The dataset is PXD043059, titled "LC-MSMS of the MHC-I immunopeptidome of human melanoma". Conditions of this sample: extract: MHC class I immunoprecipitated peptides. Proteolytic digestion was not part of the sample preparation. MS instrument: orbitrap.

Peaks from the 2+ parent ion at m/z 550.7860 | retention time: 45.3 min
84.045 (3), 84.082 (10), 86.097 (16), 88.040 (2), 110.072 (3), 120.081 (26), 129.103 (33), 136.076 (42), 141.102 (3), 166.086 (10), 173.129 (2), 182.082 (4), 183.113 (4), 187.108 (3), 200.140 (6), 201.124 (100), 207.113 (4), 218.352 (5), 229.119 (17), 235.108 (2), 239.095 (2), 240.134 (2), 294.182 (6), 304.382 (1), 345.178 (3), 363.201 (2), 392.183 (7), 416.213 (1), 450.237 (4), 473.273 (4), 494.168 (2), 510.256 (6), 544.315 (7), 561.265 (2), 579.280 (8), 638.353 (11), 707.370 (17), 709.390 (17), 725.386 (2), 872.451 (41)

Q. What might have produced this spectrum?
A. DIYAKSEKF
Est. probability: 99%

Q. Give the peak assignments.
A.
* 201.124 = a2
* 136.076 = imm Y
* 872.451 = y7
* 120.081 = imm F
* 229.119 = b2
* 709.390 = y6
* 86.097 = imm L/I
* 638.353 = y5
* 166.086 = y1
* 84.082 = imm K-NH3
* 392.183 = b3
* 510.256 = y4
* 294.182 = y2
* 200.140 = int AK
* 207.113 = int YA-CO
* 473.273 = int KSEK
* 450.237 = int YAKS
* 345.178 = int KSE
* 84.045 = imm E-H2O
* 88.040 = a1
* 235.108 = int YA
* 363.201 = int YAK
* 416.213 = int AKSE

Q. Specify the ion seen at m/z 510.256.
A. m/z 510.256: y4, the last 4 residues (SEKF), charge 1+.